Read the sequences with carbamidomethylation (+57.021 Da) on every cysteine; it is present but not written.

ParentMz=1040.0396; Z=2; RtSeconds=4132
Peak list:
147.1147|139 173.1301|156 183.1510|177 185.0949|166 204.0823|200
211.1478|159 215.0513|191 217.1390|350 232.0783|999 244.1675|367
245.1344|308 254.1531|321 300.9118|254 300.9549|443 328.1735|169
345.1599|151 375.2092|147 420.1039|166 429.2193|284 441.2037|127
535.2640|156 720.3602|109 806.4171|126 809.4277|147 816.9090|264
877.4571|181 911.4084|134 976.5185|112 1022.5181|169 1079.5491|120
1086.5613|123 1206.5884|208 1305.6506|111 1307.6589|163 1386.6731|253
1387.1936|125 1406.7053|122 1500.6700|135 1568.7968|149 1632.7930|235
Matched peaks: y1 147.1147; y2 244.1675; y3 375.2092; y6 720.3602; y9 1079.5491; y11 1307.6589; y14 1632.7930; y14^2+ 816.9090; b2 245.1344; b3-18 328.1735; b4-18 429.2193; a2 217.1390; internal PDID 441.2037
First choice: IMTTPDIDLM[+15.9949]VLDVMMPK
Certainty: highly likely, 85%
Modifications: oxidation on M10 | Molecular formula: C90H155N19O28S4 | Mass error: +22.8 ppm | Share of listed intensity explained: 33% | Backbone bonds with an ion: 8 of 17 | Protein: DNA-binding response regulator (CKN69_02340, A0A2R8A4P0) | Observed mass: 2078.065 Da

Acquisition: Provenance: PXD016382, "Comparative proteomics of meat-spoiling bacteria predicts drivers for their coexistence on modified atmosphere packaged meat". Sample details: material: bacterial cells; medium: meat simulation medium; time: exponential growth phase. enzyme=trypsin. Instrument = Q Exactive HF-X; fragmentation = HCD.